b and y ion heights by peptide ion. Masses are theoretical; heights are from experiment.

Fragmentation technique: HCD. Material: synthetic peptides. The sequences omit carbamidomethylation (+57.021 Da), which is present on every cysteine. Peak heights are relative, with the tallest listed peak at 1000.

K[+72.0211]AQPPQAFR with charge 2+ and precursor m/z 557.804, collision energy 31
peak_mz:175.119 | I:468 | ion:y(1)
peak_mz:272.160 | I:417 | ion:b(2)
peak_mz:309.672 | I:55 | ion:y(5)++
peak_mz:322.187 | I:31 | ion:y(2)
peak_mz:393.224 | I:122 | ion:y(3)
peak_mz:400.219 | I:409 | ion:b(3)
peak_mz:457.746 | I:21 | ion:y(8)++
peak_mz:521.283 | I:21 | ion:y(4)
peak_mz:618.336 | I:172 | ion:y(5)
peak_mz:715.389 | I:1000 | ion:y(6)
peak_mz:793.420 | I:16 | ion:b(7)
peak_mz:843.447 | I:232 | ion:y(7)
peak_mz:914.484 | I:90 | ion:y(8)

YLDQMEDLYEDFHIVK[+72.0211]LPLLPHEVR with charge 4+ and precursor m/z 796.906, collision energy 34
peak_mz:175.119 | I:339 | ion:y(1)
peak_mz:270.648 | I:88 | ion:y(4)++
peak_mz:274.187 | I:99 | ion:y(2)
peak_mz:277.155 | I:291 | ion:b(2)
peak_mz:319.174 | I:316 | ion:y(5)++
peak_mz:392.182 | I:145 | ion:b(3)
peak_mz:403.230 | I:109 | ion:y(3)
peak_mz:480.785 | I:149 | ion:y(8)++
peak_mz:540.289 | I:77 | ion:y(4)
peak_mz:637.342 | I:953 | ion:y(5)
peak_mz:750.426 | I:286 | ion:y(6)
peak_mz:863.510 | I:128 | ion:y(7)
peak_mz:885.525 | I:71 | ion:y(14)++
peak_mz:960.562 | I:1000 | ion:y(8)
peak_mz:1073.647 | I:275 | ion:y(9)
peak_mz:1273.763 | I:239 | ion:y(10)
peak_mz:1372.831 | I:136 | ion:y(11)
peak_mz:1485.915 | I:87 | ion:y(12)

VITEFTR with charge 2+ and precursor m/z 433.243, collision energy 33
peak_mz:175.119 | I:169 | ion:y(1)
peak_mz:213.160 | I:144 | ion:b(2)
peak_mz:276.167 | I:35 | ion:y(2)
peak_mz:314.207 | I:16 | ion:b(3)
peak_mz:327.166 | I:5 | ion:y(5)++
peak_mz:423.235 | I:247 | ion:y(3)
peak_mz:552.278 | I:178 | ion:y(4)
peak_mz:590.318 | I:5 | ion:b(5)
peak_mz:653.325 | I:1000 | ion:y(5)
peak_mz:766.409 | I:207 | ion:y(6)

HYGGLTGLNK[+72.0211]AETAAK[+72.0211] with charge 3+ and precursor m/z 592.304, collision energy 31
peak_mz:110.071 | I:581 | ion:y(1)++
peak_mz:301.130 | I:470 | ion:b(2)
peak_mz:331.671 | I:16 | ion:y(6)++
peak_mz:343.666 | I:32 | ion:b(7)++
peak_mz:358.151 | I:58 | ion:b(3)
peak_mz:415.172 | I:187 | ion:b(4)
peak_mz:431.729 | I:59 | ion:y(7)++
peak_mz:488.751 | I:112 | ion:y(8)++
peak_mz:528.257 | I:279 | ion:b(5)
peak_mz:557.288 | I:369 | ion:b(10)++
peak_mz:591.298 | I:571 | ion:y(5)
peak_mz:592.807 | I:527 | ion:b(11)++
peak_mz:629.304 | I:178 | ion:b(6)
peak_mz:662.336 | I:1000 | ion:y(6)
peak_mz:686.326 | I:921 | ion:b(7)
peak_mz:799.410 | I:306 | ion:b(8)
peak_mz:819.423 | I:5 | ion:y(15)++
peak_mz:862.452 | I:230 | ion:y(7)
peak_mz:913.453 | I:267 | ion:b(9)
peak_mz:976.495 | I:593 | ion:y(8)
peak_mz:1113.569 | I:68 | ion:b(10)
peak_mz:1184.606 | I:20 | ion:b(11)
peak_mz:1247.648 | I:6 | ion:y(11)

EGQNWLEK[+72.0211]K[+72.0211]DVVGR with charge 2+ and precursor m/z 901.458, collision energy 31
peak_mz:175.119 | I:225 | ion:y(1)
peak_mz:232.140 | I:782 | ion:y(2)
peak_mz:315.130 | I:149 | ion:b(3)
peak_mz:331.209 | I:402 | ion:y(3)
peak_mz:430.277 | I:265 | ion:y(4)
peak_mz:473.272 | I:35 | ion:y(7)++
peak_mz:545.304 | I:439 | ion:y(5)
peak_mz:594.335 | I:8 | ion:y(9)++
peak_mz:615.252 | I:104 | ion:b(5)
peak_mz:687.375 | I:22 | ion:y(10)++
peak_mz:728.336 | I:52 | ion:b(6)
peak_mz:745.420 | I:648 | ion:y(6)
peak_mz:808.426 | I:3 | ion:y(12)++
peak_mz:857.379 | I:29 | ion:b(7)
peak_mz:945.536 | I:579 | ion:y(7)
peak_mz:1057.495 | I:36 | ion:b(8)
peak_mz:1074.579 | I:1000 | ion:y(8)
peak_mz:1187.663 | I:803 | ion:y(9)
peak_mz:1257.611 | I:17 | ion:b(9)
peak_mz:1373.742 | I:264 | ion:y(10)
peak_mz:1471.706 | I:29 | ion:b(11)
peak_mz:1487.785 | I:204 | ion:y(11)

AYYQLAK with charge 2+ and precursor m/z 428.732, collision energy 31
peak_mz:147.113 | I:333 | ion:y(1)
peak_mz:218.150 | I:159 | ion:y(2)
peak_mz:230.150 | I:8 | ion:y(4)++
peak_mz:235.108 | I:197 | ion:b(2)
peak_mz:311.682 | I:16 | ion:y(5)++
peak_mz:331.234 | I:263 | ion:y(3)
peak_mz:393.213 | I:46 | ion:y(6)++
peak_mz:398.171 | I:3 | ion:b(3)
peak_mz:459.293 | I:118 | ion:y(4)
peak_mz:526.230 | I:7 | ion:b(4)
peak_mz:622.356 | I:1000 | ion:y(5)
peak_mz:639.314 | I:24 | ion:b(5)
peak_mz:710.351 | I:10 | ion:b(6)
peak_mz:785.419 | I:175 | ion:y(6)

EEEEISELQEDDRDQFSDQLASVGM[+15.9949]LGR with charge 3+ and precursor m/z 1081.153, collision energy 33
peak_mz:175.119 | I:160 | ion:y(1)
peak_mz:232.140 | I:112 | ion:y(2)
peak_mz:259.092 | I:1000 | ion:b(2)
peak_mz:345.224 | I:68 | ion:y(3)
peak_mz:388.135 | I:295 | ion:b(3)
peak_mz:517.178 | I:345 | ion:b(4)
peak_mz:549.281 | I:224 | ion:y(5)
peak_mz:630.262 | I:97 | ion:b(5)
peak_mz:735.382 | I:250 | ion:y(7)
peak_mz:806.419 | I:377 | ion:y(8)
peak_mz:846.336 | I:73 | ion:b(7)
peak_mz:898.441 | I:117 | ion:y(16)++
peak_mz:919.503 | I:137 | ion:y(9)
peak_mz:955.955 | I:123 | ion:y(17)++
peak_mz:1013.468 | I:147 | ion:y(18)++
peak_mz:1047.562 | I:276 | ion:y(10)
peak_mz:1077.990 | I:139 | ion:y(19)++
peak_mz:1142.019 | I:257 | ion:y(20)++
peak_mz:1198.561 | I:246 | ion:y(21)++
peak_mz:1249.620 | I:132 | ion:y(12)
peak_mz:1263.082 | I:185 | ion:y(22)++
peak_mz:1306.598 | I:747 | ion:y(23)++
peak_mz:1363.140 | I:174 | ion:y(24)++
peak_mz:1396.689 | I:131 | ion:y(13)

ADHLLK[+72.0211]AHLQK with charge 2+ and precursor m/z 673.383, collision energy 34
peak_mz:147.113 | I:128 | ion:y(1)
peak_mz:187.071 | I:12 | ion:b(2)
peak_mz:275.171 | I:142 | ion:y(2)
peak_mz:324.130 | I:1000 | ion:b(3)
peak_mz:388.255 | I:153 | ion:y(3)
peak_mz:437.214 | I:370 | ion:b(4)
peak_mz:479.759 | I:210 | ion:b(8)++
peak_mz:511.821 | I:13 | ion:y(8)++
peak_mz:525.314 | I:192 | ion:y(4)
peak_mz:536.301 | I:77 | ion:b(9)++
peak_mz:550.298 | I:223 | ion:b(5)
peak_mz:580.351 | I:278 | ion:y(9)++
peak_mz:596.352 | I:212 | ion:y(5)
peak_mz:600.330 | I:83 | ion:b(10)++
peak_mz:637.864 | I:55 | ion:y(10)++
peak_mz:750.414 | I:178 | ion:b(6)
peak_mz:796.468 | I:344 | ion:y(6)
peak_mz:821.452 | I:212 | ion:b(7)
peak_mz:909.552 | I:664 | ion:y(7)
peak_mz:958.510 | I:148 | ion:b(8)
peak_mz:1022.636 | I:348 | ion:y(8)
peak_mz:1071.595 | I:68 | ion:b(9)
peak_mz:1159.695 | I:28 | ion:y(9)
peak_mz:1199.653 | I:18 | ion:b(10)

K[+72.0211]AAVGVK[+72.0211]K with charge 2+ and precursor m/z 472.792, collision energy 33
peak_mz:147.113 | I:699 | ion:y(1)
peak_mz:272.160 | I:235 | ion:b(2)
peak_mz:343.198 | I:291 | ion:b(3)
peak_mz:347.229 | I:789 | ion:y(2)
peak_mz:446.297 | I:478 | ion:y(3)
peak_mz:499.287 | I:80 | ion:b(5)
peak_mz:503.319 | I:117 | ion:y(4)
peak_mz:598.356 | I:21 | ion:b(6)
peak_mz:602.387 | I:1000 | ion:y(5)

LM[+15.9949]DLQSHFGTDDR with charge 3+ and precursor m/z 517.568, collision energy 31
peak_mz:175.119 | I:1000 | ion:y(1)
peak_mz:261.127 | I:118 | ion:b(2)
peak_mz:290.146 | I:426 | ion:y(2)
peak_mz:376.154 | I:119 | ion:b(3)
peak_mz:405.173 | I:50 | ion:y(3)
peak_mz:421.197 | I:58 | ion:b(7)++
peak_mz:424.188 | I:68 | ion:y(7)++
peak_mz:467.704 | I:56 | ion:y(8)++
peak_mz:489.238 | I:101 | ion:b(4)
peak_mz:531.734 | I:91 | ion:y(9)++
peak_mz:563.242 | I:429 | ion:y(5)
peak_mz:588.276 | I:227 | ion:y(10)++
peak_mz:617.296 | I:4 | ion:b(5)
peak_mz:631.280 | I:9 | ion:b(11)++
peak_mz:645.789 | I:558 | ion:y(11)++
peak_mz:710.310 | I:382 | ion:y(6)
peak_mz:719.307 | I:296 | ion:y(12)++
peak_mz:841.387 | I:3 | ion:b(7)
peak_mz:847.369 | I:111 | ion:y(7)
peak_mz:934.401 | I:299 | ion:y(8)
peak_mz:1062.460 | I:25 | ion:y(9)
peak_mz:1290.571 | I:3 | ion:y(11)

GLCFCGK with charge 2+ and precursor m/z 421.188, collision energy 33
peak_mz:147.113 | I:159 | ion:y(1)
peak_mz:171.113 | I:174 | ion:b(2)
peak_mz:204.134 | I:355 | ion:y(2)
peak_mz:331.143 | I:45 | ion:b(3)
peak_mz:336.136 | I:68 | ion:y(5)++
peak_mz:364.165 | I:1000 | ion:y(3)
peak_mz:511.233 | I:528 | ion:y(4)
peak_mz:671.264 | I:783 | ion:y(5)

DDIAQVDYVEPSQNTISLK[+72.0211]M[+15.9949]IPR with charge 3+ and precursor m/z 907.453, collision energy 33
peak_mz:175.119 | I:191 | ion:y(1)
peak_mz:231.061 | I:184 | ion:b(2)
peak_mz:272.172 | I:574 | ion:y(2)
peak_mz:344.145 | I:494 | ion:b(3)
peak_mz:366.707 | I:31 | ion:y(5)++
peak_mz:385.256 | I:120 | ion:y(3)
peak_mz:415.182 | I:282 | ion:b(4)
peak_mz:423.249 | I:28 | ion:y(6)++
peak_mz:532.291 | I:144 | ion:y(4)
peak_mz:543.241 | I:146 | ion:b(5)
peak_mz:642.309 | I:180 | ion:b(6)
peak_mz:732.407 | I:250 | ion:y(5)
peak_mz:757.336 | I:38 | ion:b(7)
peak_mz:786.924 | I:180 | ion:y(13)++
peak_mz:845.491 | I:151 | ion:y(6)
peak_mz:920.400 | I:101 | ion:b(8)
peak_mz:932.523 | I:1000 | ion:y(7)
peak_mz:1019.468 | I:55 | ion:b(9)
peak_mz:1045.607 | I:297 | ion:y(8)
peak_mz:1146.655 | I:147 | ion:y(9)
peak_mz:1148.511 | I:38 | ion:b(10)
peak_mz:1388.757 | I:70 | ion:y(11)
peak_mz:1475.789 | I:65 | ion:y(12)
peak_mz:1572.841 | I:191 | ion:y(13)
peak_mz:1701.884 | I:47 | ion:y(14)